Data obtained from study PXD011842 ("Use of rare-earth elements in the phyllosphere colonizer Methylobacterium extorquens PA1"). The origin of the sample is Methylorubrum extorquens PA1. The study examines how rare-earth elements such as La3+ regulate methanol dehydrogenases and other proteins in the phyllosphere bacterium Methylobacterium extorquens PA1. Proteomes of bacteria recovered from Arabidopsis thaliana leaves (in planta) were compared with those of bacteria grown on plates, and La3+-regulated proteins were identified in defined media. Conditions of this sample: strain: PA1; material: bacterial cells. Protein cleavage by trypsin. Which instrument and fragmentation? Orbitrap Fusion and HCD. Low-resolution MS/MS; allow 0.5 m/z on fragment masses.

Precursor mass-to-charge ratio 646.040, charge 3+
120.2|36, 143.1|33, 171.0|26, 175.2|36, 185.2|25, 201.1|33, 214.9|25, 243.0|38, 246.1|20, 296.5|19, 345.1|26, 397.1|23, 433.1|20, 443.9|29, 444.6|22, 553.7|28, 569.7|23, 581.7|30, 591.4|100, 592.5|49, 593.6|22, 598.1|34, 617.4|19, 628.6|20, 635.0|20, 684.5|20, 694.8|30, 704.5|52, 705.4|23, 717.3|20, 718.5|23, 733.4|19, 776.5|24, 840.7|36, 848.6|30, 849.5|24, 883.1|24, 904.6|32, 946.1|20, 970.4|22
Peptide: ELNIGHALIAEAIFVGLR, 99%
Elemental formula: C89H146N24O24
Calculated monoisotopic mass: 1935.0942 Da
Matched intensity: 42%
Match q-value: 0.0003
Protein: Pyridoxine 5'-phosphate synthase (pdxJ, A0A2N9AS72)
Protein's organism: Methylorubrum extorquens
Neutral mass: 1935.098 Da
Stretches of unproven order: E1-L2, N3-L8, I9-A10, G16-L17
Fragment ions: 120.2 -> immonium F, 175.2 -> y1, 243.0 -> b2, 296.5 -> y5^2+, 345.1 -> y3, 444.6 -> y4, 581.7 -> b11^2+, 591.4 -> y5, 592.5 -> y5 isotope, 704.5 -> y6, 717.3 -> b7-18, 848.6 -> b8, 904.6 -> y8